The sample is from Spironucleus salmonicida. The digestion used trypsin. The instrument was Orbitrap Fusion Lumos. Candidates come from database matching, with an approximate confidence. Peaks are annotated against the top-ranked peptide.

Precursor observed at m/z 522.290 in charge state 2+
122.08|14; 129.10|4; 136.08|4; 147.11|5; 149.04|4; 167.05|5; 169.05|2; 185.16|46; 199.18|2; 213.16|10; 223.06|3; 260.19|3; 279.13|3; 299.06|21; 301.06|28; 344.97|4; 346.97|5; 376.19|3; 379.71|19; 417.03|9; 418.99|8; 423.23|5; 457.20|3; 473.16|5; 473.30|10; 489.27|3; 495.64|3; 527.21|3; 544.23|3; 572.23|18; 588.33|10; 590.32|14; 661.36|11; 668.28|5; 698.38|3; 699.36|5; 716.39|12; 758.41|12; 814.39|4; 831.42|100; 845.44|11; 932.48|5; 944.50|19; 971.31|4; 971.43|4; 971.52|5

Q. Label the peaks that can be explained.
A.
m/z 147.11: y1
m/z 260.19: y2
m/z 473.30: y4
m/z 588.33: y5
m/z 716.39: y6
m/z 831.42: y7
m/z 944.50: y8
m/z 213.16: b2
m/z 129.10: y1-H2O
m/z 698.38: y6-H2O
m/z 699.36: y6-NH3
m/z 814.39: y7-NH3
m/z 668.28: b6-NH3
m/z 185.16: a2
m/z 457.20: int. QDNV
m/z 473.16: int. DQDN

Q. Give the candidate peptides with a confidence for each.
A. VIDQDNVLK (high, 99%)
Likely also present: LSSPATLNSR/2 at m/z 523.28, with y3 376.19, y4 489.27, y5 590.32, y6 661.36, y7 758.41, y8 845.44, y9 932.48